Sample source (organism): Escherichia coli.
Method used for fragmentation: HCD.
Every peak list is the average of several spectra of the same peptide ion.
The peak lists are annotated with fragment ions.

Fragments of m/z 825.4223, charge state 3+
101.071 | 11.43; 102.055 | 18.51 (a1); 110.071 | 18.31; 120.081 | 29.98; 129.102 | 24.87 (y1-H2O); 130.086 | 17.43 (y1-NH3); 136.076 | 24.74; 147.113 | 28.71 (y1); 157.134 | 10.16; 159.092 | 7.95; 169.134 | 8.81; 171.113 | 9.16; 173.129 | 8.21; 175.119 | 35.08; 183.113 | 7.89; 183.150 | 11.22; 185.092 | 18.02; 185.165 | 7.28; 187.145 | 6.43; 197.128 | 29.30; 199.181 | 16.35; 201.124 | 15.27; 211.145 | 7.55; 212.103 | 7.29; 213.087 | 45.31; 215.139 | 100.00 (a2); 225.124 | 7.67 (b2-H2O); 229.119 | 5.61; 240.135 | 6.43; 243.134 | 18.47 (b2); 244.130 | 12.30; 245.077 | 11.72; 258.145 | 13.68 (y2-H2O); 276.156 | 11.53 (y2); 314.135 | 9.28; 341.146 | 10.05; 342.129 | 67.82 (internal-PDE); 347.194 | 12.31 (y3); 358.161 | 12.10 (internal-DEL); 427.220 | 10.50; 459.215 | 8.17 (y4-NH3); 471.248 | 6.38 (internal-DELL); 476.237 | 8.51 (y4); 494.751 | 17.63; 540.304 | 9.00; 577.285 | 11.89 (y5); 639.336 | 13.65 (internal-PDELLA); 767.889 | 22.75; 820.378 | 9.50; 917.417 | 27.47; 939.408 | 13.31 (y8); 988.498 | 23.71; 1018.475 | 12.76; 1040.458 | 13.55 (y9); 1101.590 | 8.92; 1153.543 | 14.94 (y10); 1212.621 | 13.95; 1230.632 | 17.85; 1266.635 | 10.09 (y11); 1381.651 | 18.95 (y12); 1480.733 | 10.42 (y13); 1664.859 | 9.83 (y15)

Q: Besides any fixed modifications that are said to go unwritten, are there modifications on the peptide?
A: Yes (a sodium ion in place of a proton on E17).

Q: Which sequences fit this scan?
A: ELPDELLALVDIITPNETEAEK with a sodium ion in place of a proton (+21.982 Da) (unlocalised)
Probability: 0.99

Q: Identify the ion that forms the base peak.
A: Identity of m/z 215.139: a2 - the first 2 residues (EL), charge 1+, minus CO.

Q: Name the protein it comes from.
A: Ribokinase (rbsK, P0A9J6), residues 172 to 193.